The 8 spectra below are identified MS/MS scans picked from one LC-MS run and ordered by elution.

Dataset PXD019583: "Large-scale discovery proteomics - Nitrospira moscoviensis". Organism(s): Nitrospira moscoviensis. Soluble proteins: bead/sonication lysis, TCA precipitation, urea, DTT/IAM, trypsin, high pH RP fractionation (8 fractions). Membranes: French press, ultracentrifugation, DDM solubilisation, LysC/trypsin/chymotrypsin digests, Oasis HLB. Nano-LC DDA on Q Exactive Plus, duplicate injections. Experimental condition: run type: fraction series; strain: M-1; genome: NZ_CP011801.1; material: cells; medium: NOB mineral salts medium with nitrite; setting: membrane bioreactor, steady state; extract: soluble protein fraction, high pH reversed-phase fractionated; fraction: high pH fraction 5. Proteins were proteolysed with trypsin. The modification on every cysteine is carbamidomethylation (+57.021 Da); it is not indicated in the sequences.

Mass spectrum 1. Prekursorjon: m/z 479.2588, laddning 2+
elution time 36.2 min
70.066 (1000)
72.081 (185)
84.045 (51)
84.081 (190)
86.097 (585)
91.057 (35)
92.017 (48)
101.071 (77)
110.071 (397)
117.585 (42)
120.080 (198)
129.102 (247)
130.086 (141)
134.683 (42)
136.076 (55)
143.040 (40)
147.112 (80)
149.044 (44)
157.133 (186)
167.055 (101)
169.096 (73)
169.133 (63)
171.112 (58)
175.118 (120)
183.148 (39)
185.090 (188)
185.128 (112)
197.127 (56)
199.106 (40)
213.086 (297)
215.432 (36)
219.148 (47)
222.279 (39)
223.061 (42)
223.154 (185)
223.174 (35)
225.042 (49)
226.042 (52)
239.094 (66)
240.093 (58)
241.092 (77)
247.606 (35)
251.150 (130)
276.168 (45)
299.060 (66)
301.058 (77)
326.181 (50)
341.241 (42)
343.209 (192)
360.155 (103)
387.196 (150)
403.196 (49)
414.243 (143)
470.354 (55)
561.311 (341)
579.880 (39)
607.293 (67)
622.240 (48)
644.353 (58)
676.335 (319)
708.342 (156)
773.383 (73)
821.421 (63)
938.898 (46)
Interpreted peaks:
175.118,y(1)
343.209,y(3)
414.243,y(4)
561.311,y(5)
676.335,y(6)
773.383,y(7)
387.196,y(7)++
185.128,b(2)
326.181,y(3)-NH3
157.133,a(2)
169.096,AP internal
185.090,PD-CO internal
213.086,PD internal
360.155,PDF internal
70.066,immonium P
86.097,immonium L/I
120.080,immonium F
Call: LAPDFAPAR 99%
Theoretical neutral mass: 956.5080 Da; Precursor neutral mass: 956.503 Da; Residues the ladder does not order: L1-A2, P7-A8

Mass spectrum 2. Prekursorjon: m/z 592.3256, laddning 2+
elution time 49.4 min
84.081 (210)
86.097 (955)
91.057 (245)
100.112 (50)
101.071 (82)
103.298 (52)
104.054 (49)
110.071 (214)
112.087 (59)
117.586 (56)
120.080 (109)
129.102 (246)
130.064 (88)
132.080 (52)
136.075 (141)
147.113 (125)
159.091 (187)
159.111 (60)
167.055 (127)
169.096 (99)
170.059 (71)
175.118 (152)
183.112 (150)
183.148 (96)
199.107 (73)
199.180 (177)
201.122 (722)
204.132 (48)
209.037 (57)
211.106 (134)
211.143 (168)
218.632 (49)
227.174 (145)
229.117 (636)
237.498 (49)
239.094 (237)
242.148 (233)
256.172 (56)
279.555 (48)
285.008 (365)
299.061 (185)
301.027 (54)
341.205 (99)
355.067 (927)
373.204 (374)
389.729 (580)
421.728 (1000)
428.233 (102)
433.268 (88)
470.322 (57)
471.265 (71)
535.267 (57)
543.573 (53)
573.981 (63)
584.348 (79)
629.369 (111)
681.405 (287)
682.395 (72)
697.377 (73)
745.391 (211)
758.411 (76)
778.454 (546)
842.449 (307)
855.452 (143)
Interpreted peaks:
175.118,y(1)
535.267,y(4)
745.391,y(6)
373.204,y(6)++
842.449,y(7)
421.728,y(7)++
229.117,b(2)
471.265,y(4)-CH4SO
584.348,y(5)-CH4SO
341.205,y(6)-CH4SO++
778.454,y(7)-CH4SO
389.729,y(7)-CH4SO++
211.106,b(2)-H2O
201.122,a(2)
86.097,immonium L/I
104.054,immonium M
112.087,immonium R-NH3
Call: EVLPPLM(ox)VNR 99%
Theoretical neutral mass: 1182.6431 Da; Precursor neutral mass: 1182.637 Da; Residues the ladder does not order: E1-V2, P5-L6, M7-N9

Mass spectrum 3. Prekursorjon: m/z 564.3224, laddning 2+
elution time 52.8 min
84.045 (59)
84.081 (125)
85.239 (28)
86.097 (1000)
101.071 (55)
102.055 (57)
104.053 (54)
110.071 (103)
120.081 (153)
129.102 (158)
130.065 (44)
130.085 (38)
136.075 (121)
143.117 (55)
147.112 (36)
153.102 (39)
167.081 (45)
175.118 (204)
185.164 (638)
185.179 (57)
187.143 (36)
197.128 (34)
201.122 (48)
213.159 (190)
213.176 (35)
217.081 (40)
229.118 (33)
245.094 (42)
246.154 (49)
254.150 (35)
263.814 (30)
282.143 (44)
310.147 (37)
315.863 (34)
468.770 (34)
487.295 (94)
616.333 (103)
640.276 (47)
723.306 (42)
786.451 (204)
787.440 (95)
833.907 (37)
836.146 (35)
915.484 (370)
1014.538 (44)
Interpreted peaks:
175.118,y(1)
246.154,y(2)
487.295,y(4)
616.333,y(5)
786.451,y(7)
915.484,y(8)
1014.538,y(9)
213.159,b(2)
185.164,a(2)
201.122,VE-CO internal
229.118,VE internal
84.045,immonium E-H2O
86.097,immonium L/I
101.071,immonium Q
102.055,immonium E
Call: IVEGLEQLAR 99%
Theoretical neutral mass: 1126.6346 Da; Precursor neutral mass: 1126.630 Da; Residues the ladder does not order: G4-L5, Q7-L8

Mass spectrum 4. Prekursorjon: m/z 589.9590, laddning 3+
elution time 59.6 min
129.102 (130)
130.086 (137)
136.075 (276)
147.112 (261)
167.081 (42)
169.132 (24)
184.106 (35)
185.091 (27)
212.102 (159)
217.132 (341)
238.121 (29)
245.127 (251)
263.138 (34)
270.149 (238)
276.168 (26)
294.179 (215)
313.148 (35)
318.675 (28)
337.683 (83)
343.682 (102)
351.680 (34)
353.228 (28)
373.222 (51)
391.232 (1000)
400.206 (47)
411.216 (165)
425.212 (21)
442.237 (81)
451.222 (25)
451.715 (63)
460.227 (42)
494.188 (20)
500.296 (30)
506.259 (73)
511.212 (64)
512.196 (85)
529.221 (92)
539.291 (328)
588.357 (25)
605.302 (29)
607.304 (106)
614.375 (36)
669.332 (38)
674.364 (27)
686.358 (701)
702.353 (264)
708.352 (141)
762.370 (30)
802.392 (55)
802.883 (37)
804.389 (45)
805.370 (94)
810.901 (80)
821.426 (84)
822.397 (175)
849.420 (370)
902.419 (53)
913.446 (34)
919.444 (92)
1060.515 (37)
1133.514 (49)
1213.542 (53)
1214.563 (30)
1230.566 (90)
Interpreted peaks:
147.112,y(1)
294.179,y(2)
391.232,y(3)
506.259,y(4)
607.304,y(5)
708.352,y(6)
822.397,y(7)
919.444,y(8)
460.227,y(8)++
762.370,y(13)++
810.901,y(14)++
245.127,b(2)
500.296,b(4)
686.358,b(6)
343.682,b(6)++
849.420,b(7)
425.212,b(7)++
1060.515,b(9)
129.102,y(1)-H2O
130.086,y(1)-NH3
276.168,y(2)-H2O
373.222,y(3)-H2O
804.389,y(7)-H2O
805.370,y(7)-NH3
902.419,y(8)-NH3
451.222,y(8)-H2O++
451.715,y(8)-NH3++
669.332,b(6)-NH3
217.132,a(2)
821.426,a(7)
184.106,PN-CO internal
212.102,PN internal
313.148,PNT internal
353.228,PVR internal
442.237,VRAD internal
529.221,PNTTD internal
539.291,PVRAD internal
702.353,PVRADY internal
136.075,immonium Y
Call: FPVRADYPNTTDPFK 99%
Theoretical neutral mass: 1766.8628 Da; Precursor neutral mass: 1766.855 Da; Residues the ladder does not order: V3-R4, A5-D6

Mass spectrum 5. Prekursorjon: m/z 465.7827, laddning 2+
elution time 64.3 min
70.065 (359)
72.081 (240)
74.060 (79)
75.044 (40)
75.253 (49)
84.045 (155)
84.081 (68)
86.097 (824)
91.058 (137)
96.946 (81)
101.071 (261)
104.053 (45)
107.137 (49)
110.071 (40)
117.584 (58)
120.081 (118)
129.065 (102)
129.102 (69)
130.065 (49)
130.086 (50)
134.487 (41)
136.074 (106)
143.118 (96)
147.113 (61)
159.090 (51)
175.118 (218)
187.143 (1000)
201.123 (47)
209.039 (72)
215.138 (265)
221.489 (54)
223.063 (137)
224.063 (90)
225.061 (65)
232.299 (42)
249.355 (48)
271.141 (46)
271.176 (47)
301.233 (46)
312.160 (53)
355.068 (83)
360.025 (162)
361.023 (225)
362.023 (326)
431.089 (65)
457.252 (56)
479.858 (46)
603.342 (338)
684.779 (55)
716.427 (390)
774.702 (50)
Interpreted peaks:
175.118,y(1)
603.342,y(5)
716.427,y(6)
215.138,b(2)
271.176,y(2)-NH3
74.060,a(1)
187.143,a(2)
201.123,LS internal
72.081,immonium V
84.045,immonium E-H2O
86.097,immonium L/I
Call: TLLSEVLR 85%
Theoretical neutral mass: 929.5546 Da; Precursor neutral mass: 929.551 Da; Residues the ladder does not order: T1-L2, S4-L7

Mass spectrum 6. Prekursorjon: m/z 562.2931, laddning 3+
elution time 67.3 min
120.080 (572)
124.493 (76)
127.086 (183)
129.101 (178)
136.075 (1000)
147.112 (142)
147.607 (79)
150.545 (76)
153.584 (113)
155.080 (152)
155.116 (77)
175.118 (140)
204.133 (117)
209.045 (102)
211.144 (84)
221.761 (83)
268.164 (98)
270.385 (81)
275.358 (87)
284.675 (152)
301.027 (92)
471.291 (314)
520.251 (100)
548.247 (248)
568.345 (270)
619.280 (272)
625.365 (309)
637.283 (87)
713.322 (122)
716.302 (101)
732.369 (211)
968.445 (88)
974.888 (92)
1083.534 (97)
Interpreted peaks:
147.112,y(1)
204.133,y(2)
471.291,y(5)
568.345,y(6)
284.675,y(6)++
625.365,y(7)
637.283,b(6)
129.101,y(1)-H2O
548.247,b(5)-H2O
619.280,b(6)-H2O
732.369,b(7)-H2O
127.086,GP-CO internal
155.080,GP internal
268.164,PGL internal
120.080,immonium F
136.075,immonium Y
Call: EALDHAIFYGPPGLGK 90%
Theoretical neutral mass: 1683.8621 Da; Precursor neutral mass: 1683.857 Da; Residues the ladder does not order: E1-A6, I7-Y9, P12-L14

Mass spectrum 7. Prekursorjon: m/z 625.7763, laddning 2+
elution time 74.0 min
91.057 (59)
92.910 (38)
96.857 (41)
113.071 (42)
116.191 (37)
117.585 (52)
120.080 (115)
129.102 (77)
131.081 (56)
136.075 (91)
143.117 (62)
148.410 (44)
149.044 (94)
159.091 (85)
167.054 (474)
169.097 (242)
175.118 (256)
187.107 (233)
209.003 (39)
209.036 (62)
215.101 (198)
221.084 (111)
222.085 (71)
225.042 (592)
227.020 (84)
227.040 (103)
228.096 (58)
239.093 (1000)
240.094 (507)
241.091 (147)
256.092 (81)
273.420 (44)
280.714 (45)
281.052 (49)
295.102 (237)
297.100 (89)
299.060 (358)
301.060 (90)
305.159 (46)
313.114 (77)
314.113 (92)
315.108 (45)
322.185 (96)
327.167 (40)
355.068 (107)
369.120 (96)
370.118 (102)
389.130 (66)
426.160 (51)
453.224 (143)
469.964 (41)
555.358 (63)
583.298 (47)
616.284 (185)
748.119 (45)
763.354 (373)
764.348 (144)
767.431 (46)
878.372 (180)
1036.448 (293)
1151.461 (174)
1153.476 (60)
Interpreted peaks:
175.118,y(1)
322.185,y(2)
453.224,y(3)
616.284,y(4)
763.354,y(5)
878.372,y(6)
1036.448,y(8)
215.101,b(2)
305.159,y(2)-NH3
187.107,a(2)
389.130,DGTD internal
426.160,DFY internal
120.080,immonium F
136.075,immonium Y
Call: VDGTDFYMFR 99%
Theoretical neutral mass: 1249.5438 Da; Precursor neutral mass: 1249.538 Da; Residues the ladder does not order: V1-D2, G3-T4

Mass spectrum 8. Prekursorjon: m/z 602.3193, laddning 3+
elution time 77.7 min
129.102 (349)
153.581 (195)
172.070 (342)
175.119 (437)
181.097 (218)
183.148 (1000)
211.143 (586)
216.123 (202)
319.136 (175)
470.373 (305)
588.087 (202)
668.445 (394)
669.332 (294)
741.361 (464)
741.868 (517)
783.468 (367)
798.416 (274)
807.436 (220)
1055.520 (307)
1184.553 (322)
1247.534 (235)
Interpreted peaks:
175.119,y(1)
669.332,y(5)
1055.520,y(8)
1184.553,y(9)
741.361,y(12)++
211.143,b(2)
183.148,a(2)
741.868,y(12)++ isotope
Call: LPLPTVEEEKEAFFR 90%
Theoretical neutral mass: 1803.9407 Da; Precursor neutral mass: 1803.936 Da; Residues the ladder does not order: L1-P2, P4-V6, E8-K10, E11-F14